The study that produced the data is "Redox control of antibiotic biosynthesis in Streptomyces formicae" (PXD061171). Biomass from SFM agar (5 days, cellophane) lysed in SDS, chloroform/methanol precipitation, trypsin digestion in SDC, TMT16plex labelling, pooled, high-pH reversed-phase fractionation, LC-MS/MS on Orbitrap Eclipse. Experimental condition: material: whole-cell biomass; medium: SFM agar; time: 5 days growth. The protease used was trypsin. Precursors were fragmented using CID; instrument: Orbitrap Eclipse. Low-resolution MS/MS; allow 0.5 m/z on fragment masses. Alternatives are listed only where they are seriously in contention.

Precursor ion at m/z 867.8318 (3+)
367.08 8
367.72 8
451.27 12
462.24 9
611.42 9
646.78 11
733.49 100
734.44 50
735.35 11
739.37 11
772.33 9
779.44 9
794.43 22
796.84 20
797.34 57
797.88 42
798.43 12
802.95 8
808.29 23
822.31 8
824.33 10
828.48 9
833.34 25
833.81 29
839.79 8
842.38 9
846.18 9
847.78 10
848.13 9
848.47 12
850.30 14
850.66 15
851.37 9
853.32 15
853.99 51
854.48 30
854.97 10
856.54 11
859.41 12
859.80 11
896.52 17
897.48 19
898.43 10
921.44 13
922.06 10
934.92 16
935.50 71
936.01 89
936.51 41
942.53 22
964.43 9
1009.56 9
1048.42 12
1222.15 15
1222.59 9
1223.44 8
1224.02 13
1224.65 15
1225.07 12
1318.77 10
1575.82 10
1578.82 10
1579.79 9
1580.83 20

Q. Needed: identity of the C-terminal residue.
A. Lysine, written K.

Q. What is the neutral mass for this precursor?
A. Computed: 2600.474 Da. Method: (m/z − 1.00728) × 3.

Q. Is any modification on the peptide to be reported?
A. Yes, the peptide is modified: a TMTpro tag on the N-terminus, a TMTpro tag on K1 and a TMTpro tag on K15.

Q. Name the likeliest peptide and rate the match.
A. [+304.2071]-K[+304.2071]ADSPLAWDIYPQGK[+304.2071] (near certain)

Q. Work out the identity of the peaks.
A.
733.49 y4
935.50 b11++
797.34 b9++
853.99 b10++
734.44 y4 isotope
897.48 y13++
896.52 y5
451.27 y1
646.78 b7++ or y8-H2O++
462.24 b3++
1009.56 y6
367.72 y4++

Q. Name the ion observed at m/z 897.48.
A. For m/z 897.48, the assignment is y13++: the last 13 residues (DSPLAWDIYPQGK), charge 2+.